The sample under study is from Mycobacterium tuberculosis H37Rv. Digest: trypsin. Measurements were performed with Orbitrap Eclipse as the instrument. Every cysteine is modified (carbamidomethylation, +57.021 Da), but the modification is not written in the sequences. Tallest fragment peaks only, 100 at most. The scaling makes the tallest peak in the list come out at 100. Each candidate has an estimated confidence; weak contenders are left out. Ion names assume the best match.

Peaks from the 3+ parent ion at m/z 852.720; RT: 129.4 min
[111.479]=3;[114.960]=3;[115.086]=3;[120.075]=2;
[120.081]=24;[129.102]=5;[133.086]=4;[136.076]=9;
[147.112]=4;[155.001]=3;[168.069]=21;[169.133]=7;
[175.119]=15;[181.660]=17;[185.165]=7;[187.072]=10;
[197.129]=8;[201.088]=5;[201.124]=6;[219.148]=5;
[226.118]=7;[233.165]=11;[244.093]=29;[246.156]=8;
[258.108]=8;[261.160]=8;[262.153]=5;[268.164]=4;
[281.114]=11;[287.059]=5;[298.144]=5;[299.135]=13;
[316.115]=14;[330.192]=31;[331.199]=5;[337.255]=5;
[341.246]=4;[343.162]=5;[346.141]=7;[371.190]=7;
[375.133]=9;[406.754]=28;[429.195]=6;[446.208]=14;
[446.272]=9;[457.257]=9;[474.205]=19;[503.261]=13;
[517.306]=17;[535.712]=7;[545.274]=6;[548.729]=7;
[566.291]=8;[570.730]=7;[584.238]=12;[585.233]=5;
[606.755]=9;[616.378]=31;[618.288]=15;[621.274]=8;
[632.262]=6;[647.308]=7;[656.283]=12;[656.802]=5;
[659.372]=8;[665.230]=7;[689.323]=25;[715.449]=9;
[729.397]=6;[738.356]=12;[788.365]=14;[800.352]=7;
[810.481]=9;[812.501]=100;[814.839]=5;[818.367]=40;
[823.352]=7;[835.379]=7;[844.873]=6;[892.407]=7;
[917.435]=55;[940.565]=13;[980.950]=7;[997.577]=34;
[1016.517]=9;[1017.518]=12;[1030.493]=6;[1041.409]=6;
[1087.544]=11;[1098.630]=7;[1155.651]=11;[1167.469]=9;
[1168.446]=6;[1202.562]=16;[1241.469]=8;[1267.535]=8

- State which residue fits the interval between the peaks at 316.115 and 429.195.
  Between the peaks lies a gap of 113.080, matching leucine or isoleucine (L/I), for which the residue mass is 113.084.

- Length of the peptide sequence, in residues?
  24 residues long.

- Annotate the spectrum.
  - immonium F, 120.081
- immonium Y, 136.076
- y(1), 175.119
- b(2), 187.072
- y(2), 246.156
- b(3), 316.115
- b(4), 429.195
- y(4), 503.261
- y(5), 618.288
- b(6), 647.308
- y(6), 689.323
- y(7)-H2O, 800.352
- y(7), 818.367
- y(8), 917.435
- y(9), 1016.517
- y(10), 1087.544
- y(11), 1202.562

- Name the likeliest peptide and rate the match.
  {"ADEIAFGYSDDGIDAVVEADEQAR": "99%"}